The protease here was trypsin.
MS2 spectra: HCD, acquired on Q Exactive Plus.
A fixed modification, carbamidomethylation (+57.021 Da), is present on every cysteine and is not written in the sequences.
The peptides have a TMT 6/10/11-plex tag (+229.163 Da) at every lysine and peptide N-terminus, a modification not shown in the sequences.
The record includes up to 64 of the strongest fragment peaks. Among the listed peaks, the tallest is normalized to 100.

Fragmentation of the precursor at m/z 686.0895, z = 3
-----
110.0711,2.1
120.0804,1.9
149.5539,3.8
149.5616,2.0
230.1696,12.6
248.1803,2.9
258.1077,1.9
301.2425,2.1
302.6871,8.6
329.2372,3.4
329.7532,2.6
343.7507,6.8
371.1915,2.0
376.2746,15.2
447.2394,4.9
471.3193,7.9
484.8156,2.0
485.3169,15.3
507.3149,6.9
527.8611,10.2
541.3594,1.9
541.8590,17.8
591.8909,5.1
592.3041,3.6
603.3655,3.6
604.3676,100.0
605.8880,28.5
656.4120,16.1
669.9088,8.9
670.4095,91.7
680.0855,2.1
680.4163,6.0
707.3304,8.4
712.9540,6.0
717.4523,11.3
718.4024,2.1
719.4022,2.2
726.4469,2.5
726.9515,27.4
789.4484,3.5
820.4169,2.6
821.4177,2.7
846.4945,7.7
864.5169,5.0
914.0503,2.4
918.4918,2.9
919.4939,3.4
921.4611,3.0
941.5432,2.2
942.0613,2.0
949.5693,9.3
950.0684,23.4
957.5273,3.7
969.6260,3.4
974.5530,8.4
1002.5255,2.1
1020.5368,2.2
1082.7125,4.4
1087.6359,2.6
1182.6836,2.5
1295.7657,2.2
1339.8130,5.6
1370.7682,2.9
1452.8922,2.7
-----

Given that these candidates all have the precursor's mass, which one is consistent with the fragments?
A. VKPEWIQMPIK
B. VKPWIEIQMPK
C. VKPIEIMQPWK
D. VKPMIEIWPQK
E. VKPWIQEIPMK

Option: E; peptide: VKPWIQEIPMK.

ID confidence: 0.99
Annotation: y1 at 376.2746 | y2 at 507.3149 | y3 at 604.3676 | y3²⁺ at 302.6871 | y4 at 717.4523 | y5 at 846.4945 | y6 at 974.5530 | y7 at 1087.6359 | y9 at 1370.7682 | y10²⁺ at 864.5169 | b1 at 329.2372 | b2²⁺ at 343.7507 | b4 at 969.6260 | b4²⁺ at 485.3169 | b5 at 1082.7125 | b5²⁺ at 541.8590 | b6²⁺ at 605.8880 | b7 at 1339.8130 | b7²⁺ at 670.4095 | b8 at 1452.8922 | b8²⁺ at 726.9515 | y6-NH3 at 957.5273 | a1 at 301.2425 | parent-H2O³⁺ at 680.0855 | parent-NH3³⁺ at 680.4163 | int. QE at 258.1077 | int. IQE at 371.1915 | intact tag at 230.1696